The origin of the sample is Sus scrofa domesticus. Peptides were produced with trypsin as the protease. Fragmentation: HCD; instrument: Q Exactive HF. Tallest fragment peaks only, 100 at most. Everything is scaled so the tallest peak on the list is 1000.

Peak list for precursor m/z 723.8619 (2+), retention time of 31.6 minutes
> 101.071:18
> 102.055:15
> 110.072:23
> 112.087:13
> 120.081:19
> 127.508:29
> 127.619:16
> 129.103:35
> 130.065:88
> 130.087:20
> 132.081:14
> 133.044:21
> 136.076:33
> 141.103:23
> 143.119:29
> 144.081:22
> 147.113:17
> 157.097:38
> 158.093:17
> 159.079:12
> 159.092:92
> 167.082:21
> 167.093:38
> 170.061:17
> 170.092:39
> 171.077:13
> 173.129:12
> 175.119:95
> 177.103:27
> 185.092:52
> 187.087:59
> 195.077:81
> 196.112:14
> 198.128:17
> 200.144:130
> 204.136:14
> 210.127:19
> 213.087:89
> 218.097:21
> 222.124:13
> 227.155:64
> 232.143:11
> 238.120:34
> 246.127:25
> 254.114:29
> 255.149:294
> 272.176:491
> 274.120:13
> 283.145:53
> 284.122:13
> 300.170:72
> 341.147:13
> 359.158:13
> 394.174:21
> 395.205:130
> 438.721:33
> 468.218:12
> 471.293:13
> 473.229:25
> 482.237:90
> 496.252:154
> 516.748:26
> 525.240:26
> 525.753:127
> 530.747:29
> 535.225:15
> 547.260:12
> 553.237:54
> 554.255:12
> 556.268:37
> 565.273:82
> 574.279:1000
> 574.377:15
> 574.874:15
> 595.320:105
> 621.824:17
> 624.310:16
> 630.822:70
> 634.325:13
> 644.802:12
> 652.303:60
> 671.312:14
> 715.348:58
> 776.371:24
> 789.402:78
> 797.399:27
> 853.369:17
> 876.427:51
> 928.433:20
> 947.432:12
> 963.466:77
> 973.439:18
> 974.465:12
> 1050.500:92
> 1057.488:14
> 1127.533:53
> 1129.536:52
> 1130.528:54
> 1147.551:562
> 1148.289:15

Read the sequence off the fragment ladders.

The neutral mass calculated from the precursor m/z 723.8619 and charge 2+ is 1445.709 Da.

The y series goes from the C-terminus, and its starting value is water plus a proton (19.018):
y1 175.119: +156.101 = R
y3 395.205: +220.086 = tentatively G + Y, order unknown
y4 496.252: +101.047 = T
y5 595.320: +99.068 = V
y6 789.402: +194.082 = H(+57.02)
y7 876.427: +87.025 = S
y8 963.466: +87.039 = S
y9 1050.500: +87.034 = S
y10 1147.551: +97.051 = P
The last y ion falls 299.17 short of MH+, which corresponds to tentatively L/I + W, order unknown

What the steps support is [gap 299.17]PSSSH[Carbamidomethyl]VT[gap 220.086]R; they leave the rest open.

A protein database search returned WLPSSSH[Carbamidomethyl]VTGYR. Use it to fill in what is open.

299.17 = WL (calculated 299.163)
220.086 = GY (calculated 220.085)
Its calculated mass is 1445.705 Da, and the precursor gives 1445.709.

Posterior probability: 0.90
Annotation:
110.072 → H immonium
112.087 → R-NH3 immonium
136.076 → Y immonium
157.097 → internal-PS-CO
158.093 → y1-NH3
159.092 → W immonium
167.082 → internal-PS-H2O
175.119 → y1
185.092 → internal-PS
272.176 → a2
300.170 → b2
359.158 → internal-PSSS
395.205 → y3
438.721 → y7++
468.218 → internal-SSH[Carbamidomethyl]V
473.229 → y8-H2O++
482.237 → y8++
496.252 → y4
516.748 → y9-H2O++
525.753 → y9++
553.237 → internal-PSSSH[Carbamidomethyl]
565.273 → y10-H2O++
574.279 → y10++
595.320 → y5
630.822 → y11++
652.303 → internal-PSSSH[Carbamidomethyl]V
715.348 → prec-NH3++
789.402 → y6
876.427 → y7
963.466 → y8
1050.500 → y9
1129.536 → y10-H2O
1130.528 → y10-NH3
1147.551 → y10